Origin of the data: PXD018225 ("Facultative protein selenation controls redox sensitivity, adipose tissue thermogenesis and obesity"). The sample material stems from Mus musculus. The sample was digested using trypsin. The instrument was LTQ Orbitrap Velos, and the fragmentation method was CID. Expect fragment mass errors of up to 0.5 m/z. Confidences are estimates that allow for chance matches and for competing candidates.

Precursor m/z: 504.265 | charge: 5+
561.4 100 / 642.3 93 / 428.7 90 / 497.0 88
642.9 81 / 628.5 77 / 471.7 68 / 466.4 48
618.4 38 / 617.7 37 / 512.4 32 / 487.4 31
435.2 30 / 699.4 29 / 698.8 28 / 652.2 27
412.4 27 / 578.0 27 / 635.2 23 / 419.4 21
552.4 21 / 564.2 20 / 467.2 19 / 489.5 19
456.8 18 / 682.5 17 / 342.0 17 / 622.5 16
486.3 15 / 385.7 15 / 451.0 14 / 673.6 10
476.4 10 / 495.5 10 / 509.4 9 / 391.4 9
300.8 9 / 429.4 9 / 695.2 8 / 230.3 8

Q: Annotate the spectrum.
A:
* 391.4 = b(4)++
* 412.4 = y(8)+++
* 428.7 = b(8)+++
* 435.2 = y(3)+
* 466.4 = b(9)+++
* 487.4 = a(2)+
* 497.0 = y(6)++
* 512.4 = b(6)++
* 561.4 = y(7)++
* 564.2 = y(4)+
* 578.0 = b(7)++
* 617.7 = y(8)++
* 628.5 = b(11)+++
* 635.2 = y(5)+
* 642.3 = b(8)++
* 682.5 = y(9)++
* 698.8 = b(9)++

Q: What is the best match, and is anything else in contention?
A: [TMT6plex]-EREHLEMELEK[TMT6plex]AEMER 99%

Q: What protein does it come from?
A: Kinectin (Ktn1, Q61595), residues 1181 to 1196 (shared; other genes: 1).

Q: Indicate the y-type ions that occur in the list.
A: y3, y4, y5, y6, y7, y8 and y9.